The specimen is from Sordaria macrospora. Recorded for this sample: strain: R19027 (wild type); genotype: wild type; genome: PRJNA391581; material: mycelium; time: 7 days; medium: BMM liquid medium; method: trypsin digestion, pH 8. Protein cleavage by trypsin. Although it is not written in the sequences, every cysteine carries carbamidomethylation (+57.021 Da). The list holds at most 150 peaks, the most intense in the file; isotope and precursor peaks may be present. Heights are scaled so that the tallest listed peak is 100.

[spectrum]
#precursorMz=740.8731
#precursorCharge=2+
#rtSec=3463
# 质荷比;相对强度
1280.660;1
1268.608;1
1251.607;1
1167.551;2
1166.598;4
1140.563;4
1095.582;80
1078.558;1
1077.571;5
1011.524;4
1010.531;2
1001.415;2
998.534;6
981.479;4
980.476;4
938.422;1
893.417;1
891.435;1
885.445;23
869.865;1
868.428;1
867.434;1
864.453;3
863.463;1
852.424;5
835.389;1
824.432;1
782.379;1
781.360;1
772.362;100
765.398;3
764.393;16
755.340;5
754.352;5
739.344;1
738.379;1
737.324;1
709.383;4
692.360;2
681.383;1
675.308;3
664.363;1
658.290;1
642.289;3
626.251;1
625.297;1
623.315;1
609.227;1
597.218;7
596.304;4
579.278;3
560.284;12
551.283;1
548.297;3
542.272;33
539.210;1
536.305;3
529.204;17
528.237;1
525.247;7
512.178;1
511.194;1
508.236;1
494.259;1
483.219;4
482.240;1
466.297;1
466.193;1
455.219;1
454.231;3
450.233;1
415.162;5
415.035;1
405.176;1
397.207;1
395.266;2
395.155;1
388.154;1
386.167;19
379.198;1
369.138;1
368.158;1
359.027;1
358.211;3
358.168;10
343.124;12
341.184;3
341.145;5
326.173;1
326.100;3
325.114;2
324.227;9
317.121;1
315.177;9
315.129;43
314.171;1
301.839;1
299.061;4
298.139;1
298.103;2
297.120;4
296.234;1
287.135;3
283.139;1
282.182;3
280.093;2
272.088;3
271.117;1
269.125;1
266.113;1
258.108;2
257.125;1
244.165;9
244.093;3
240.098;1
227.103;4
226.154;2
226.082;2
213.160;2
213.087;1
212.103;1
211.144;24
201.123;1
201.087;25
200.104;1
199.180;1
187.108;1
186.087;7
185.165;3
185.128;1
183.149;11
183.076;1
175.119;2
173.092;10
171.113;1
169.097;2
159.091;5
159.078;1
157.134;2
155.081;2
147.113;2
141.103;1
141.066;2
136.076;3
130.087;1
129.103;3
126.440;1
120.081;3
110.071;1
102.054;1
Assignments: [(147.113, "y1 +K"), (244.165, "y2 +P"), (358.211, "y3 +N"), (560.284, "y4 +W(+15.99)"), (675.308, "y5 +D"), (772.362, "y6 +P"), (885.445, "y7 +I"), (998.534, "y8 +I"), (1095.582, "y9 +P"), (548.297, "y9²⁺"), (1280.660, "y11 +NA"), (201.087, "b2 +AE"), (315.129, "b3 +N"), (386.167, "b4 +A"), (483.219, "b5 +P"), (596.304, "b6 +I"), (709.383, "b7 +I"), (129.103, "y1-H2O"), (130.087, "y1-NH3"), (226.154, "y2-H2O"), (341.184, "y3-NH3"), (542.272, "y4-H2O"), (754.352, "y6-H2O"), (755.340, "y6-NH3"), (867.434, "y7-H2O"), (1077.571, "y9-H2O"), (1078.558, "y9-NH3"), (183.076, "b2-H2O"), (297.120, "b3-H2O"), (298.103, "b3-NH3"), (368.158, "b4-H2O"), (369.138, "b4-NH3"), (466.193, "b5-NH3"), (579.278, "b6-NH3"), (692.360, "b7-NH3"), (173.092, "a2"), (287.135, "a3"), (141.103, "AP-CO internal"), (169.097, "AP internal"), (183.149, "PI-CO internal"), (186.087, "NA internal"), (211.144, "PI internal"), (212.103, "NP internal"), (213.087, "PD internal"), (226.082, "EN-H2O internal"), (244.093, "EN internal"), (282.182, "API internal"), (283.139, "NAP internal"), (317.121, "W(+15.99)N internal"), (324.227, "PII internal"), (326.173, "IPD internal"), (395.266, "APII internal"), (415.162, "PDW(+15.99) internal"), (529.204, "PDW(+15.99)N internal"), (536.305, "PIIPD internal"), (738.379, "PIIPDW(+15.99) internal"), (102.054, "immonium E"), (159.091, "immonium W")]
Rank 1: AENAPIIPDW(+15.99)NPK - 0.90
Modified residues: oxidation on W10
Calculated mass: 1479.7358 Da
Explained intensity: 72%
Bond coverage: 11 of 12
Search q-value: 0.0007
From protein: Uncharacterized protein (SMACR_01839, A0A8S9A0M4)
Location: 204-216
Protein's organism: Sordaria macrospora
Precursor neutral mass: 1479.732 Da